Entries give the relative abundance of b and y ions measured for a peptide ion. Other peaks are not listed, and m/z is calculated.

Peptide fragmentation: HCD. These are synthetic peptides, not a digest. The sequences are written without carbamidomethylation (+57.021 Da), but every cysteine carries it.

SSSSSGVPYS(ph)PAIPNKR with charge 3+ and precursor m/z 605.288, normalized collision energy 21
175.071|17% = b(2)
257.658|2% = y(4)++
262.103|2% = b(3)
349.135|4% = b(4)
398.245|4% = y(7)++
436.167|3% = b(5)
493.189|2% = b(6)
514.310|10% = y(4)
592.257|11% = b(7)
611.803|100% = y(10)++
661.337|12% = y(11)++
689.848|45% = y(12)++
733.364|37% = y(13)++
776.880|33% = y(14)++
795.484|2% = y(7)
820.396|47% = y(15)++
863.912|4% = y(16)++

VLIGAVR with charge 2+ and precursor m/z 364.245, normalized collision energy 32
175.119|56% = y(1)
213.160|21% = b(2)
345.224|6% = y(3)
402.246|67% = y(4)
515.330|100% = y(5)
628.414|25% = y(6)

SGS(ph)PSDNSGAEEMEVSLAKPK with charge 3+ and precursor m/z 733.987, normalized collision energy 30
145.061|12% = b(2)
147.113|9% = y(1)
244.166|54% = y(2)
312.059|28% = b(3)
322.211|6% = y(6)++
371.745|10% = y(7)++
372.261|23% = y(3)
443.298|25% = y(4)
501.786|12% = y(9)++
556.382|27% = y(5)
566.308|7% = y(10)++
643.414|100% = y(6)
694.858|10% = y(13)++
738.374|9% = y(14)++
742.482|54% = y(7)
795.396|10% = y(15)++
852.909|22% = y(16)++
871.525|56% = y(8)
896.425|16% = y(17)++
944.951|60% = y(18)++
1002.565|26% = y(9)
1131.608|10% = y(10)
1198.390|12% = b(12)

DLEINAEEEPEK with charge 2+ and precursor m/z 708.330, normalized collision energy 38
147.113|13% = y(1)
229.118|70% = b(2)
276.155|10% = y(2)
358.161|31% = b(3)
373.208|100% = y(3)
471.245|1% = b(4)
502.251|9% = y(4)
631.293|10% = y(5)
760.336|9% = y(6)
831.373|11% = y(7)
945.416|17% = y(8)
1058.500|7% = y(9)
1187.543|3% = y(10)

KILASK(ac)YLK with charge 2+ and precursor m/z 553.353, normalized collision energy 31
147.113|14% = y(1)
242.186|13% = b(2)
260.197|6% = y(2)
355.270|5% = b(3)
423.260|10% = y(3)
426.307|4% = b(4)
593.366|5% = y(4)
680.398|18% = y(5)
683.445|5% = b(6)
751.435|33% = y(6)
846.508|12% = b(7)
864.519|100% = y(7)
959.592|8% = b(8)
977.603|35% = y(8)

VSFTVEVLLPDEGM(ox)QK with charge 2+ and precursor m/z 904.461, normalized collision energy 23
435.224|7% = b(4)
479.228|3% = y(4)
534.292|5% = b(5)
608.271|4% = y(5)
663.335|10% = b(6)
723.298|2% = y(6)
762.403|11% = b(7)
820.351|100% = y(7)
875.487|17% = b(8)
933.435|43% = y(8)
988.571|13% = b(9)
1046.519|29% = y(9)
1145.587|11% = y(10)
1274.630|17% = y(11)
1373.698|3% = y(12)
1474.746|1% = y(13)

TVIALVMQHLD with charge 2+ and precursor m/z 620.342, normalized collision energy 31
201.123|100% = b(2)
247.129|3% = y(2)
314.207|36% = b(3)
371.681|1% = y(6)++
384.188|43% = y(3)
385.245|32% = b(4)
428.223|4% = y(7)++
497.281|1% = b(9)++
498.329|8% = b(5)
512.246|12% = y(4)
520.284|4% = y(9)++
553.823|2% = b(10)++
597.397|3% = b(6)
643.287|41% = y(5)
742.355|41% = y(6)
855.439|39% = y(7)
926.476|45% = y(8)
1039.560|38% = y(9)

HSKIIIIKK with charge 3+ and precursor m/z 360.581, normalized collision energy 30
147.113|41% = y(1)
177.100|5% = b(3)++
225.098|61% = b(2)
233.642|25% = b(4)++
251.192|11% = y(4)++
275.208|100% = y(2)
290.184|25% = b(5)++
307.734|7% = y(5)++
346.726|16% = b(6)++
353.193|59% = b(3)
388.292|82% = y(3)
466.277|64% = b(4)
501.376|98% = y(4)
579.361|45% = b(5)
614.460|27% = y(5)
692.445|20% = b(6)
727.544|9% = y(6)

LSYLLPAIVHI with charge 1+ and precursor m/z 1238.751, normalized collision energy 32
269.161|69% = y(2)
364.187|56% = b(3)
368.229|26% = y(3)
477.271|51% = b(4)
590.355|21% = b(5)
649.403|100% = y(6)
758.445|28% = b(7)
762.487|12% = y(7)
871.529|12% = b(8)
1107.656|15% = b(10)
1125.667|15% = y(10)